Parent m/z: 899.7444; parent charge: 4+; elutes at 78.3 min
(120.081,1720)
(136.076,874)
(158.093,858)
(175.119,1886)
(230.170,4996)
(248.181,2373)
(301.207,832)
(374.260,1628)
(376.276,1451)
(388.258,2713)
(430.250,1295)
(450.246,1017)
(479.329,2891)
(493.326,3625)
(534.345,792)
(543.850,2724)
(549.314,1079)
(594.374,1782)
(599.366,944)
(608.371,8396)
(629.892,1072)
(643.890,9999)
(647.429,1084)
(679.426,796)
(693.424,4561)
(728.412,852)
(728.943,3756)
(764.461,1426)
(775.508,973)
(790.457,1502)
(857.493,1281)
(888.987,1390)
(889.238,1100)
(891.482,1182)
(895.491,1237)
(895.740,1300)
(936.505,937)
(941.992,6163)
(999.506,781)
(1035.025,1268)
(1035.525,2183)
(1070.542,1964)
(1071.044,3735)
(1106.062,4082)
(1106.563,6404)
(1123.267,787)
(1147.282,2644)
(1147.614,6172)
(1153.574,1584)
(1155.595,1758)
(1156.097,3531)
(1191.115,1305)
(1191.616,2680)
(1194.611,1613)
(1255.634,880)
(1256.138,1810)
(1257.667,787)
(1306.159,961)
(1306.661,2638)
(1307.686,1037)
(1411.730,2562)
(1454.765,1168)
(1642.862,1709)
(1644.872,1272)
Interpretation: (+229.16)-SK(+229.16)TPLTEAVAAADSQGRFLSSTELQVAFGR, almost certain
Formula: C152[13C]8H261N41[15N]2O50 | Mass error: +2.0 ppm | Cleavages seen: 17 of 29 | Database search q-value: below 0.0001 | Protein match: C-phycocyanin alpha subunit (cpcA1, P13530) | Location: 2-31 | Taxon: Synechococcus elongatus | Residues whose order the peaks leave open: S1-T3, P4-L5, S14-R17, S20-E23, L24-Q25, A27-G29
Fragment annotation:
643.890: b8++
608.371: b7++
1106.563: y21++ M+1
941.992: y17++
230.170: tag ion
693.424: b9++
1106.062: y21++
728.943: b10++
1071.044: y20++ M+1
493.326: b5++
1156.097: y22++ M+1
543.850: b6++
388.258: b3++
1191.616: y23++ M+1
1306.661: y25++ M+1
1035.525: y19++ M+1
1070.542: y20++
175.119: y1+
1256.138: y24++ M+1
1155.595: y22++
120.081: imm. F
1194.611: y11+
790.457: y7+
764.461: b11++
1191.115: y23++
895.740: precursor-NH3++++ M+1
857.493: b13++
1035.025: y19++
895.491: precursor-NH3++++
1454.765: y13+
549.314: y5+
1307.686: y12+
450.246: y4+
775.508: b3+
1306.159: y25++
599.366: b7-H2O++
1255.634: y24++
158.093: y1-NH3+
999.506: y18++
Looks chimeric with: (+229.16)-AEINAYFDISAK(+229.16)/2 at m/z 900.50, with y1+ 376.276, b2+ 430.250, y3+ 534.345, y4+ 647.429, b5+ 728.412, b6+ 891.482, b8+ 1153.574, y9+ 1257.667

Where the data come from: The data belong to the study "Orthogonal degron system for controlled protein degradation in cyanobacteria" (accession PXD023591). The sample was sourced from Synechococcus elongatus PCC 7942 = FACHB-805. Recorded for this sample: strain: PCC 7942; method: TMT labelling, nanoLC-MS/MS Q Exactive HF-X, HCD DDA; mixed conditions: uninduced, 2 h induced, 4 h induced degron system (3 replicates each). Proteins were subjected to digestion with trypsin.